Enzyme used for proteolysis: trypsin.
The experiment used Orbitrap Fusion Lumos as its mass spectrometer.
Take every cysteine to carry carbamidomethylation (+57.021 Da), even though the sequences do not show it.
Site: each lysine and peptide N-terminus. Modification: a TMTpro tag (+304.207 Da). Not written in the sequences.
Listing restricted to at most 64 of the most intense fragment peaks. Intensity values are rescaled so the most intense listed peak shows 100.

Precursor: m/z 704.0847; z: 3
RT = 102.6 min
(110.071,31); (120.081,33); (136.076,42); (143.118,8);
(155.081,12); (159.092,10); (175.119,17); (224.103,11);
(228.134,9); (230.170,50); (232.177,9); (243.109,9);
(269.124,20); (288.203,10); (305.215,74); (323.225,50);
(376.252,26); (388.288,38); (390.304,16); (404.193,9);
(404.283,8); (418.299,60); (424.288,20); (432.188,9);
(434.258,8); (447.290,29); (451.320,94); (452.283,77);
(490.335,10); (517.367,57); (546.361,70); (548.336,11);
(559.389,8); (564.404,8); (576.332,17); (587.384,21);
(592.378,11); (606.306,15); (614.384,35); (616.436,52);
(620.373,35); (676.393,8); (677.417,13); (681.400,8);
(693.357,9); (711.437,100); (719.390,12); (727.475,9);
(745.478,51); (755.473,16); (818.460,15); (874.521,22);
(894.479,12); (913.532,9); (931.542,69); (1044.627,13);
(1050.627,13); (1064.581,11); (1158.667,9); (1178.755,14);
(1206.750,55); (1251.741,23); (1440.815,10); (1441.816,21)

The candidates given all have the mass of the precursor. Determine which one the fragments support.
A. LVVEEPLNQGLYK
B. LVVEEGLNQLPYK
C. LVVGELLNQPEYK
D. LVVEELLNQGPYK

Answer: B (LVVEEGLNQLPYK). Matching the b and y ions to the spectrum gives 8 for A, 11 for B, 6 for C and 8 for D.

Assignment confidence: 0.99
Labelled peaks:
- imm Y, 136.076
- whole tag, 305.215
- a1, 390.304
- b1, 418.299
- y1, 451.320
- b2, 517.367
- y2, 614.384
- b3, 616.436
- y3, 711.437
- b4, 745.478
- b5, 874.521
- b6-H2O, 913.532
- b6, 931.542
- b7, 1044.627
- b8, 1158.667